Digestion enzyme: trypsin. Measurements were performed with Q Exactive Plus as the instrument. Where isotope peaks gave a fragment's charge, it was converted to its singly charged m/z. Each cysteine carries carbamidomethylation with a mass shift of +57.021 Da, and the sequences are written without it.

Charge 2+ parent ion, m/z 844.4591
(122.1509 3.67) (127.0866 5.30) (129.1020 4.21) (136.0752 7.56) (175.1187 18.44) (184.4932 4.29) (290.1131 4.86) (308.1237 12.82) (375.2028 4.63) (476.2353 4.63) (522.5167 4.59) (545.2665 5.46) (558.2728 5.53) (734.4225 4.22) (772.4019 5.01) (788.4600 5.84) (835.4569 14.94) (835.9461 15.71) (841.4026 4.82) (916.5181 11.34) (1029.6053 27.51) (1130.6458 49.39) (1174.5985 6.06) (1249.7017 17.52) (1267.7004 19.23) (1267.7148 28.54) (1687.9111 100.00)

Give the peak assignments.
175.1187 = y1 | 788.4600 = y7 | 916.5181 = y8 | 1029.6053 = y9 | 1130.6458 = y10 | 1267.7148 = y11 | 734.4225 = y13++ | 308.1237 = b3 | 558.2728 = b5 | 772.4019 = b7 | 1249.7017 = y11-H2O | 290.1131 = b3-H2O | 835.4569 = prec-H2O++ | 835.9461 = prec-NH3++ | 1687.9111 = prec | 136.0752 = immonium Y

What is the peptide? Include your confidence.
GYSIHTLQTNVLSVR (prob. 99%)

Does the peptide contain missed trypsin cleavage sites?
No site was missed.

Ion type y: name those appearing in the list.
y1, y7, y8, y9, y10, y11 and y13.